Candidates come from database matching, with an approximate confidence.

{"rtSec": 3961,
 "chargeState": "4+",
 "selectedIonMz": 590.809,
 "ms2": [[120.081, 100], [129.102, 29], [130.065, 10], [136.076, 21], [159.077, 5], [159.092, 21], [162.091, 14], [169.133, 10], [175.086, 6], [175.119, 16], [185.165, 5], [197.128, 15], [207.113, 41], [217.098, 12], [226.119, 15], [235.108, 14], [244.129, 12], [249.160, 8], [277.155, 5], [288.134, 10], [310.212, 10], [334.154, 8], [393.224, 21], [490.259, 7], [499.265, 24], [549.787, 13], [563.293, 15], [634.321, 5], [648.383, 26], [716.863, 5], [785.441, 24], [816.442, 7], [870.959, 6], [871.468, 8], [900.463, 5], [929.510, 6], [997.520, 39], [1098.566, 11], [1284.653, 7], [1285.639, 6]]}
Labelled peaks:
120.081 imm. F
159.077 internal-SA
159.092 imm. W
169.133 internal-PV-CO
175.119 y1
197.128 internal-PV
207.113 a2
217.098 b2-H2O
235.108 b2
244.129 internal-DK
288.134 b3-H2O
310.212 internal-PVI
334.154 internal-FW
393.224 y7^2+
490.259 y9-H2O^2+
499.265 y9^2+
549.787 y10^2+
634.321 y11-NH3^2+
648.383 y6
785.441 y7
870.959 y15^2+
871.468 y15^2+ 13C
900.463 y8
929.510 b9
997.520 y9
1098.566 y10
1284.653 y11
1285.639 y11 13C
Likeliest peptide: FSAADKPVIFWTPDHGAFVVR
ID confidence: 99%
Modified residues: none | Elemental formula: C113H162N28O28 | Calculated mass: 2359.2113 Da | Share of listed intensity explained: 77% | Backbone bonds with an ion: 10 of 20 | Neutral mass: 2359.207 Da

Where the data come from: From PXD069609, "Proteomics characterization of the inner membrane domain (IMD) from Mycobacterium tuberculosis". The sample was obtained from Mycobacterium tuberculosis TBR27. The sample: material: inner membrane domain fraction; medium: Middlebrook 7H9 with OADC. Protein digestion was performed with trypsin. For these measurements the instrument was Q Exactive.